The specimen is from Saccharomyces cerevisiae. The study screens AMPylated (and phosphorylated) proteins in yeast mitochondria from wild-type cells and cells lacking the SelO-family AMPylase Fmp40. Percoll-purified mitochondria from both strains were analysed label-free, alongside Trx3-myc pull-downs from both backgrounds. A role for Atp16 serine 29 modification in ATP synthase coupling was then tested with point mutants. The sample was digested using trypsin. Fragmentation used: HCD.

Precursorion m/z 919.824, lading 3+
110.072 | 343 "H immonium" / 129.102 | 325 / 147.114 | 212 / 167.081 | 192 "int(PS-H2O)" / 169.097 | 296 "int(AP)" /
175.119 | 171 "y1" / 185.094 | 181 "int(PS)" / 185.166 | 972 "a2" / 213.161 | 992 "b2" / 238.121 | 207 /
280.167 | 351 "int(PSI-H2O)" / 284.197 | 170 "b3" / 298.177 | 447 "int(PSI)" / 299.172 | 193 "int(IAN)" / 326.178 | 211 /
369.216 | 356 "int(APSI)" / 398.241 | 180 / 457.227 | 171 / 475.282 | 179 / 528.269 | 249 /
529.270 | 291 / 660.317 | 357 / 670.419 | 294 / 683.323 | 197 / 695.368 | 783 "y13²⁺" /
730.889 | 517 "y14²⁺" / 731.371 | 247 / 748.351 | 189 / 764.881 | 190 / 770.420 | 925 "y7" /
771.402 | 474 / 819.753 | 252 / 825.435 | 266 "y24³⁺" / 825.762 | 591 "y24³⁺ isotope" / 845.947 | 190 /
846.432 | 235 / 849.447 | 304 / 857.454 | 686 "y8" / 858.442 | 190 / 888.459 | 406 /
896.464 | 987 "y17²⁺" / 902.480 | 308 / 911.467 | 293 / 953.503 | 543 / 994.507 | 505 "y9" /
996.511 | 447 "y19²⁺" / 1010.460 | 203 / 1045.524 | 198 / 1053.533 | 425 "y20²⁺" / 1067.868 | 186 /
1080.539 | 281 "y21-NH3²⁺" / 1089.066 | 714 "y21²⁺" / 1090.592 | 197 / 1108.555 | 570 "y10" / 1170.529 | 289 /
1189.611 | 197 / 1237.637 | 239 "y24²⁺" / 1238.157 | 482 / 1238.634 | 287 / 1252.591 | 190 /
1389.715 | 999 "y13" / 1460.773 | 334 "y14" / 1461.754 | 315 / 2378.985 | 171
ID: LVAPSIANSITTEAPAINHSPELANAR, 99%
Mods: none
Molecular formula: C119H197N35O40
Cleavages seen: 13 of 26
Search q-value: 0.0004
From protein: Large ribosomal subunit protein uL3m (MRPL9, P31334)
Taxon: Saccharomyces cerevisiae